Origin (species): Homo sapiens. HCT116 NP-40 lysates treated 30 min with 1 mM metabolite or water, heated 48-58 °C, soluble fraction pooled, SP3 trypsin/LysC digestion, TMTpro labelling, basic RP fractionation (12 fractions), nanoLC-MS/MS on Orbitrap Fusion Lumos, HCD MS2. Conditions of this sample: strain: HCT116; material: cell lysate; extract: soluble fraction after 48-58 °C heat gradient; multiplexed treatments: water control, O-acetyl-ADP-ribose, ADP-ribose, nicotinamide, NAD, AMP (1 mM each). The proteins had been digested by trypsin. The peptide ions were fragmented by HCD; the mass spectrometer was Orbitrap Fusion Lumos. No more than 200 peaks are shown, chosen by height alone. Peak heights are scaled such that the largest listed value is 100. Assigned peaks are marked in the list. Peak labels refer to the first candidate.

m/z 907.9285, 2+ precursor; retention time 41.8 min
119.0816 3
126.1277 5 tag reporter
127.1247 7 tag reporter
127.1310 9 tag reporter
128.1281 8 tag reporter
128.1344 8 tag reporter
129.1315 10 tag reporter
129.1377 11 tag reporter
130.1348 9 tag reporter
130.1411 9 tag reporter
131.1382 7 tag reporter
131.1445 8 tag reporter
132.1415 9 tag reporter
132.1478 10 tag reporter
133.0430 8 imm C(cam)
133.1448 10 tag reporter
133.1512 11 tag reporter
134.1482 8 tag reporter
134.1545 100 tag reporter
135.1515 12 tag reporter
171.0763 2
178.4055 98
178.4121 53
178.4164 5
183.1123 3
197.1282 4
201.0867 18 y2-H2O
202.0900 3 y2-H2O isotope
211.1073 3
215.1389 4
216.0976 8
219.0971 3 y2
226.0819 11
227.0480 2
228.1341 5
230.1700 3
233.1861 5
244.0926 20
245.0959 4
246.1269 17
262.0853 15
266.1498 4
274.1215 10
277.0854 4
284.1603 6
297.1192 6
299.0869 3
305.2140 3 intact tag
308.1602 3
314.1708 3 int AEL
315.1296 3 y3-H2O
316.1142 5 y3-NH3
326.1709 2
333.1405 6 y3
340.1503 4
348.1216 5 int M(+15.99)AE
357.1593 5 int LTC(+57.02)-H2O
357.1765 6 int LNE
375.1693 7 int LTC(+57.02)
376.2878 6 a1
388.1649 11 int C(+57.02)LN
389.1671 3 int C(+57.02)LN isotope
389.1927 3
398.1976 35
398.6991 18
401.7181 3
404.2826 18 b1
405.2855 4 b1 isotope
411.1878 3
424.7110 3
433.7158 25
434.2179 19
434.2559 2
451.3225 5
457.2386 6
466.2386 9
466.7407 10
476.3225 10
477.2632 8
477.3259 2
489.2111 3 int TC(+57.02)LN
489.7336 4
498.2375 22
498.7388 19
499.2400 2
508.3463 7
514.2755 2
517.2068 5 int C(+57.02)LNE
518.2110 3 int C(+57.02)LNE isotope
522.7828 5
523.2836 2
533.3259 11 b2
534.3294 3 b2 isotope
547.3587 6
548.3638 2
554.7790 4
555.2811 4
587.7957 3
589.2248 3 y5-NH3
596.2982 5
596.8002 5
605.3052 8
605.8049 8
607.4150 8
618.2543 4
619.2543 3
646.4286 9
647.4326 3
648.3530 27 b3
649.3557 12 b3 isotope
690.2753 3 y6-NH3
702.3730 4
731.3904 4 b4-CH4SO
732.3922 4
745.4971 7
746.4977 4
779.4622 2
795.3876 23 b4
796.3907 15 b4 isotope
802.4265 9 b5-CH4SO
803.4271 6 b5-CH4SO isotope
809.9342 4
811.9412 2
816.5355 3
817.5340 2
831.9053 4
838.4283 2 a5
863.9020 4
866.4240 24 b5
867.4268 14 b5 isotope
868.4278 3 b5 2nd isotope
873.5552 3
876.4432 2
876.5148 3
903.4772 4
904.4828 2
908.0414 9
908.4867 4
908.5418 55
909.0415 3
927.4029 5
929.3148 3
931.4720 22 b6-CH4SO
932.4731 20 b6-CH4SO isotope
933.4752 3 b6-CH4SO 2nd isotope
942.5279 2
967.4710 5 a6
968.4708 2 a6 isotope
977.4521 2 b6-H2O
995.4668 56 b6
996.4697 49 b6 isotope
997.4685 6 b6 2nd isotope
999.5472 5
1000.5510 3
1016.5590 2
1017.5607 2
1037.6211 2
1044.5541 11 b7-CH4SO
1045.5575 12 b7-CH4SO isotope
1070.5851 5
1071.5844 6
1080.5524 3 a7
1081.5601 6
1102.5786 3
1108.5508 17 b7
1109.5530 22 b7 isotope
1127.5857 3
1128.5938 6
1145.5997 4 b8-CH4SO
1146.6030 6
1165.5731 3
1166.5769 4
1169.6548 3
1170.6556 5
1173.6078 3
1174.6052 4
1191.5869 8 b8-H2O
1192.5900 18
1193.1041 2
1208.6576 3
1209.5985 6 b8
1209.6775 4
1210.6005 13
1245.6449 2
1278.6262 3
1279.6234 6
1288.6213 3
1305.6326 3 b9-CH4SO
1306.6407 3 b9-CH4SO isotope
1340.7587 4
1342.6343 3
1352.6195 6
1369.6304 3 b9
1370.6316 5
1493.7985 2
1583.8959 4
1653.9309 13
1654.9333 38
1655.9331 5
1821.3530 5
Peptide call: (+304.21)-VEDM(+15.99)AELTC(+57.02)LNEA, probability 99%
Molecular formula: C68[13C]7H124N16[15N]2O29S2; Mass error: +1.4 ppm; Explained intensity: 46%; Observed mass: 1813.842 Da; Specificity: one end was not made by the enzyme